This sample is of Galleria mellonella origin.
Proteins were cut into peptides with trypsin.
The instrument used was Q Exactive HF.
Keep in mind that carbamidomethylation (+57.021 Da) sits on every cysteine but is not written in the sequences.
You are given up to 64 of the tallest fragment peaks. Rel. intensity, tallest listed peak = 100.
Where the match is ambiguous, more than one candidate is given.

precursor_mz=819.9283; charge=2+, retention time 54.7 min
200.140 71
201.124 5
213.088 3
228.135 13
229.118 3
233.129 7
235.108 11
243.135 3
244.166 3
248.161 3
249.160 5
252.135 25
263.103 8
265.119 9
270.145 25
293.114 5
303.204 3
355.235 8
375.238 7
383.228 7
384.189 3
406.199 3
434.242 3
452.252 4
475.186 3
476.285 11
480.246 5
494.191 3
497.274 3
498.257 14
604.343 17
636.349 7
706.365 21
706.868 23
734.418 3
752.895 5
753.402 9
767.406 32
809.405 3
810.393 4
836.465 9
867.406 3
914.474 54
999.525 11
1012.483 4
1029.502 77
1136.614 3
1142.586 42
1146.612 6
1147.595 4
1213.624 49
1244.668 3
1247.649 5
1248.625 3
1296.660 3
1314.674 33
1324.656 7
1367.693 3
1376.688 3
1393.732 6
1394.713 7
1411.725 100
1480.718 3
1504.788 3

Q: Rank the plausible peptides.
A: NIPTALDFYQTSLR
Reliability: near certain, 99%
Runners-up: none

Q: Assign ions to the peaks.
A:
200.14: a(2)
201.12: SL internal
228.14: b(2)
229.12: LD internal
235.11: DF-CO internal
252.14: PTA-H2O internal
263.10: DF internal
270.15: PTA internal
375.24: y(3)
383.23: IPTA internal
476.29: y(4)
480.25: b(5)-NH3
497.27: b(5)
498.26: PTALD internal
604.34: y(5)
706.37: y(12)++
706.87: y(12)++ M+1
767.41: y(6)
914.47: y(7)
1012.48: y(8)-NH3
1029.50: y(8)
1142.59: y(9)
1213.62: y(10)
1296.66: y(11)-H2O
1314.67: y(11)
1411.73: y(12)